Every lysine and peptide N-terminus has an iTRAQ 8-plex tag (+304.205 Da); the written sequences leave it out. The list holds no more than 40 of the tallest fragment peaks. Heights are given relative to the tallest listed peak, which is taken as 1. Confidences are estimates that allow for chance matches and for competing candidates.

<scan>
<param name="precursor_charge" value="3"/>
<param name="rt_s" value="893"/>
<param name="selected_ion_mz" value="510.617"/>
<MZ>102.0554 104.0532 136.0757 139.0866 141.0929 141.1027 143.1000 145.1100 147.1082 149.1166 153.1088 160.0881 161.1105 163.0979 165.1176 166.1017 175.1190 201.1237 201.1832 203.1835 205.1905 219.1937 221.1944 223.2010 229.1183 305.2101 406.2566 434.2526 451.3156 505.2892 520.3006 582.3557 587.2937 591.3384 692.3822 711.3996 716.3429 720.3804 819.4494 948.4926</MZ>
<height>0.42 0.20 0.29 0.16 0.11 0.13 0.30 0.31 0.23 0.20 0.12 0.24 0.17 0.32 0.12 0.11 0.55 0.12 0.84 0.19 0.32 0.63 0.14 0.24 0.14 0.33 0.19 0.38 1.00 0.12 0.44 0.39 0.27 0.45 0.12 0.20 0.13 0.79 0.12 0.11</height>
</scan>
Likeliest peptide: TNAEVEMK - 99%
Formula: C51[13C]14H112N16[15N]2O21S
Bonds covered: 7 of 7
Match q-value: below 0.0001
Labelled peaks: 451.3156 (y1), 720.3804 (b4), 591.3384 (b3), 520.3006 (b2), 102.0554 (imm E), 582.3557 (y2), 305.2101 (tag ion), 711.3996 (y3), 104.0532 (imm M), 406.2566 (b1), 819.4494 (b5), 692.3822 (a4), 948.4926 (b6)

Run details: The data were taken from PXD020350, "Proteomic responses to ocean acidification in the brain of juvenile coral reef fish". The sample derives from Acanthochromis polyacanthus. Experimental condition: material: whole brain; time: juvenile, 5 weeks old; extract: protein, tryptic peptides, SCX fractionated; mixed channels: control and elevated CO2 (short-term, long-term, inter-generational) for sensitive and tolerant parental phenotypes. Digestion of the proteins employed trypsin. MS/MS acquired on Q Exactive HF.